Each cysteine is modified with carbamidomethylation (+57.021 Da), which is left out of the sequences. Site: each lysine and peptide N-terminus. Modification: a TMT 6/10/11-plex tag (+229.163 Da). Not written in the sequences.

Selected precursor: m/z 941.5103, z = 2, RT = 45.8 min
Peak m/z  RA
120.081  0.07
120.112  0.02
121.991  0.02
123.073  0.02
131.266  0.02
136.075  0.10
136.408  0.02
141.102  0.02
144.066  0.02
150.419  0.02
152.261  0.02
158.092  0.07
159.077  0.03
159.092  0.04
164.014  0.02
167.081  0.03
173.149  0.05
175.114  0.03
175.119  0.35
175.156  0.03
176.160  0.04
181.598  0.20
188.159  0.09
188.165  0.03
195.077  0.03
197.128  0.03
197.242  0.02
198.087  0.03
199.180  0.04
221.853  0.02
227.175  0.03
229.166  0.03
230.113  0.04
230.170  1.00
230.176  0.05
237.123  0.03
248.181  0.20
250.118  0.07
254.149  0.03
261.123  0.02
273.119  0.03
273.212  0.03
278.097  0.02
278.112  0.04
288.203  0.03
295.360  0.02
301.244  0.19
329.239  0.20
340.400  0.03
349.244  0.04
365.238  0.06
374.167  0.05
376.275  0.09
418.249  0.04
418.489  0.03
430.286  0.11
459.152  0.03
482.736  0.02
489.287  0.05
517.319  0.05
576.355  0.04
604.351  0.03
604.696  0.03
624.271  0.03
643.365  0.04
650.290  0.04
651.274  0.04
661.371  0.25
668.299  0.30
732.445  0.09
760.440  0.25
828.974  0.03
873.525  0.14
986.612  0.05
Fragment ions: 175.119 -> y1, 668.299 -> y5, 329.239 -> b1, 430.286 -> b2, 517.319 -> b3, 604.351 -> b4, 661.371 -> b5, 760.440 -> b6, 873.525 -> b7, 986.612 -> b8, 158.092 -> y1-NH3, 273.119 -> y2-NH3, 374.167 -> y3-NH3, 650.290 -> y5-H2O, 651.274 -> y5-NH3, 643.365 -> b5-H2O, 301.244 -> a1, 576.355 -> a4, 732.445 -> a6, 199.180 -> int. LL-CO, 227.175 -> int. LL, 250.118 -> int. NY-CO, 278.112 -> int. NY, 136.075 -> immonium Y, 230.170 -> tag ion
Candidate: VTSSGVLLLDNYTDR 0.99
Elemental formula: C79[13C]4H137N20[15N]O28; Calculated mass: 1881.0046 Da; Share of listed intensity explained: 65%; Bond coverage: 10 of 14; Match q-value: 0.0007; From protein: 3',5'-cyclic-AMP phosphodiesterase 4B (Pde4b, P14646); Position in protein: 538-552; Neutral mass: 1881.006 Da; Order taken from the database: L9-D10, N11-D14

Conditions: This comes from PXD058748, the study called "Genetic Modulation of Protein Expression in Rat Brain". Biological source: Rattus norvegicus. Experimental condition: material: whole brain. The proteins had been digested by trypsin. The instrument was Orbitrap Fusion, and the fragmentation method was HCD.